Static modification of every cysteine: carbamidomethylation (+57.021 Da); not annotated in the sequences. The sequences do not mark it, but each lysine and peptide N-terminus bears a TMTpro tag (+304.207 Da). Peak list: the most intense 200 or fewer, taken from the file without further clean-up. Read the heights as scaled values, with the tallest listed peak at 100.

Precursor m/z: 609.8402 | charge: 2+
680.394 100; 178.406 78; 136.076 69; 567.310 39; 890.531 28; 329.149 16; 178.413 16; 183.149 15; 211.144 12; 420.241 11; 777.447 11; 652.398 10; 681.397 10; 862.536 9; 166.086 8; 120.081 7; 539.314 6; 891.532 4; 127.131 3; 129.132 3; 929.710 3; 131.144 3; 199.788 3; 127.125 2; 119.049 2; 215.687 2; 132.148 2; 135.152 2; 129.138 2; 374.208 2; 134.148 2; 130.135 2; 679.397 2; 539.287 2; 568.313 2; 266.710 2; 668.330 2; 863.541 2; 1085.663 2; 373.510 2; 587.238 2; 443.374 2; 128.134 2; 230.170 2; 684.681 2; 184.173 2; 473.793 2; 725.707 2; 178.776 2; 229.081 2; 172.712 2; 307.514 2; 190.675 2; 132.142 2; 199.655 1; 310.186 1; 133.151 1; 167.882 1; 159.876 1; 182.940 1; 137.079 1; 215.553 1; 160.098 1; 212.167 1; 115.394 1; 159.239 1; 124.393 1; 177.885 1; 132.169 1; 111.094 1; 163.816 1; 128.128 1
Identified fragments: 166.086 is y1; 329.149 is y2; 539.287 is y4; 420.241 is b1; 567.310 is b2; 680.394 is b3; 777.447 is b4; 890.531 is b5; 539.314 is a2; 652.398 is a3; 862.536 is a5; 183.149 is internal-LP-CO; 211.144 is internal-LP; 374.208 is internal-PLY; 120.081 is imm. F; 136.076 is imm. Y; 127.125 is tag reporter; 127.131 is tag reporter; 128.128 is tag reporter; 128.134 is tag reporter; 129.132 is tag reporter; 129.138 is tag reporter; 130.135 is tag reporter; 131.144 is tag reporter; 132.142 is tag reporter; 132.148 is tag reporter; 133.151 is tag reporter; 134.148 is tag reporter; 135.152 is tag reporter; 137.079 is imm. Y iso1; 568.313 is b2 iso1; 681.397 is b3 iso1; 863.541 is a5 iso1; 891.532 is b5 iso1
Rank 1: DFLPLYF
Probability: 98%
Modified residues: only the fixed ones | Molecular formula: C56[13C]7H88N8[15N]2O14 | Calculated monoisotopic mass: 1217.6657 Da | Error: +0.1 ppm | Bonds covered: 6 of 6 | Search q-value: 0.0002 | From protein: 2',3'-cyclic-nucleotide 3'-phosphodiesterase (CNP, P09543) | Position in protein: 184-190 | Protein's organism: Homo sapiens | Termini: one end was not made by the enzyme | Residues whose order the peaks leave open: none

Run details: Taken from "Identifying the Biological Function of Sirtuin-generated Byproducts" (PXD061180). The sample originates from Homo sapiens. The sample: strain: HCT116; material: cell lysate; extract: soluble fraction after 48-58 °C heat gradient; multiplexed treatments: water control, O-acetyl-ADP-ribose, ADP-ribose, nicotinamide, NAD, AMP (1 mM each). The proteins were cleaved with trypsin. The peptide ions were fragmented by HCD; the mass spectrometer was Orbitrap Fusion Lumos.